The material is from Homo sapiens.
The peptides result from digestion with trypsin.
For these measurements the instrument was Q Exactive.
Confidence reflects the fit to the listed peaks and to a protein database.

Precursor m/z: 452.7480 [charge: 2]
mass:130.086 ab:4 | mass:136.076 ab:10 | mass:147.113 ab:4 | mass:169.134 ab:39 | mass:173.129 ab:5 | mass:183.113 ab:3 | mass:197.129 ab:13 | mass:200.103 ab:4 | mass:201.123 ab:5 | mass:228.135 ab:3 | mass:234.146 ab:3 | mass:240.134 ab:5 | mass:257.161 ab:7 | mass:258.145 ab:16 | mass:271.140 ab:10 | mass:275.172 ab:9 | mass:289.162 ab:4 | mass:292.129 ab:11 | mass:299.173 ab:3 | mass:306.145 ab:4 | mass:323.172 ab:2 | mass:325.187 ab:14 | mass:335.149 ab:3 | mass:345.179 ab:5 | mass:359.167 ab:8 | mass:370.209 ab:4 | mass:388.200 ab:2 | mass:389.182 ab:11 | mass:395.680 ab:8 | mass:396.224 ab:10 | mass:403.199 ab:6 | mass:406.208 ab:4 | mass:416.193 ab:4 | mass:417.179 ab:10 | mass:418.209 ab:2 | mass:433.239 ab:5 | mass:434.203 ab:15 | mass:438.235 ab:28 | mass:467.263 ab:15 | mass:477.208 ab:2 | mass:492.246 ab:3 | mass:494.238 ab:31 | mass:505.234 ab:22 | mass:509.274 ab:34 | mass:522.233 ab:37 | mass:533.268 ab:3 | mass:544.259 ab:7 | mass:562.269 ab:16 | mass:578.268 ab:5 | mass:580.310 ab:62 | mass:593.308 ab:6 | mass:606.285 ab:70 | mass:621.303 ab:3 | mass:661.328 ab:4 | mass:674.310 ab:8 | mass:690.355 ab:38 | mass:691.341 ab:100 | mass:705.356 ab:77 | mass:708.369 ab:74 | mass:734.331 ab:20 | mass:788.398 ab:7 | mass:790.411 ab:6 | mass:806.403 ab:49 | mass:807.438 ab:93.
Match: PVQAAYQK (confident, 99%)
PTMs: none
Bonds covered: 7 of 7
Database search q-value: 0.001
Precursor neutral mass: 903.481 Da
Termini: one end was not made by the enzyme
Fragment matches: y1-NH3 at 130.086, immonium Y at 136.076, y1 at 147.113, a2 at 169.134, b2 at 197.129, int. QA at 200.103, int. VQ at 228.135, y2-H2O at 257.161, y2-NH3 at 258.145, int. QAA at 271.140, y2 at 275.172, int. YQ at 292.129, int. VQA at 299.173, int. AAY at 306.145, b3 at 325.187, int. VQAA at 370.209, b4 at 396.224, int. QAAY at 434.203, y3 at 438.235, b5 at 467.263, y4-NH3 at 492.246, y4 at 509.274, y5 at 580.310, y6-NH3 at 691.341, y6 at 708.369, y7-NH3 at 790.411, y7 at 807.438